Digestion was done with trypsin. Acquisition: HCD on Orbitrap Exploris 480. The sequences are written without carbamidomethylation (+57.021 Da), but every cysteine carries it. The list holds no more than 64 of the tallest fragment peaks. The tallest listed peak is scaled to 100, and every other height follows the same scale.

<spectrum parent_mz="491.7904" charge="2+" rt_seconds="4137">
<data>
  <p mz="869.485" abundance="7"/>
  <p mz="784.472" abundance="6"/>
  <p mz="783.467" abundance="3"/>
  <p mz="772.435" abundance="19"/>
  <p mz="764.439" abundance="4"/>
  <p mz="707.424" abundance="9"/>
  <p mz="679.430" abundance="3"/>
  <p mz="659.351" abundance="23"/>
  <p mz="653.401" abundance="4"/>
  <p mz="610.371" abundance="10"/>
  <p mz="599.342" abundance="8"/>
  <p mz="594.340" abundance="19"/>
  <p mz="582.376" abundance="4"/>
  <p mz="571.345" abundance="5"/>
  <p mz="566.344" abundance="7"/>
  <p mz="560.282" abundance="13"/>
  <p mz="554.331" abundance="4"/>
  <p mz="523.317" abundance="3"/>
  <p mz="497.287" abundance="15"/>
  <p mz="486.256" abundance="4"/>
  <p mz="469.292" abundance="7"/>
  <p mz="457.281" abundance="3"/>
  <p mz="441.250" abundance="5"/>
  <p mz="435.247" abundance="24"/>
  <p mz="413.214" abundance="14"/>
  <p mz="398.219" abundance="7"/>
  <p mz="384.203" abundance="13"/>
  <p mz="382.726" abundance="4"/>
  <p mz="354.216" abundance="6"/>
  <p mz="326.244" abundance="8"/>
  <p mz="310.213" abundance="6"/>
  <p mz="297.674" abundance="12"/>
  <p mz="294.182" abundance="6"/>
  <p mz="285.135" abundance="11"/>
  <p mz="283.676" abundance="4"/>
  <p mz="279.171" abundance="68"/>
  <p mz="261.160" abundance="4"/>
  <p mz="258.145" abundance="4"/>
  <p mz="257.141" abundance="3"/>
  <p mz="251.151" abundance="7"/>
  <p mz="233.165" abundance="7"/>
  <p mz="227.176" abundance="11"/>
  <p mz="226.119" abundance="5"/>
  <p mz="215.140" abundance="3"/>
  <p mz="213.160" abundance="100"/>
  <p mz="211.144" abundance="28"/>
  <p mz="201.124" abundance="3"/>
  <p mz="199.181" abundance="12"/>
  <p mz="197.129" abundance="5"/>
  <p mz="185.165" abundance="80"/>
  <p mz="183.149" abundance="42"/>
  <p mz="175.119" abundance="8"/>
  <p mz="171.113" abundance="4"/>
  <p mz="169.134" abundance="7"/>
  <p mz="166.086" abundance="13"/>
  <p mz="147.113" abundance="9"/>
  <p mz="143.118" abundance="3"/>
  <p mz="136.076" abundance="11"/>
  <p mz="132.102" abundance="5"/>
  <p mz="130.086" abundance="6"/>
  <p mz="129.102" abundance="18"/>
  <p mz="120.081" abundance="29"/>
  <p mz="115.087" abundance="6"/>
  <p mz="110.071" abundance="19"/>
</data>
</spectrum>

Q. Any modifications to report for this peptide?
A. No, none.

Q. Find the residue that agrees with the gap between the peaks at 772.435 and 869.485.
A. The two peaks differ by 97.050; this matches proline (P), residue mass 97.053.

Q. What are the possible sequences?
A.
1) LPLVFHLGS 98%

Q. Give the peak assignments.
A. 413.21 -> y_4; 560.28 -> y_5; 659.35 -> y_6; 772.44 -> y_7; 869.49 -> y_8; 435.25 -> y_8^2; 211.14 -> b_2; 707.42 -> b_6; 354.22 -> b_6^2; 258.15 -> y_3-H2O; 183.15 -> a_2; 679.43 -> a_6; 310.21 -> int PLV; 384.20 -> int VFH; 398.22 -> int FHL; 457.28 -> int PLVF; 497.29 -> int LVFH; 594.34 -> int PLVFH; 110.07 -> immonium H; 120.08 -> immonium F

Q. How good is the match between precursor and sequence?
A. The calculated m/z is 491.7897, so the error is +1.5 ppm.

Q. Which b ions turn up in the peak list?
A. b2 and b6.

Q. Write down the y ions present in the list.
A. y4, y5, y6, y7 and y8.

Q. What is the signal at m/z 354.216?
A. Identity of m/z 354.216: b_6^2 - the first 6 residues (LPLVFH), charge 2+.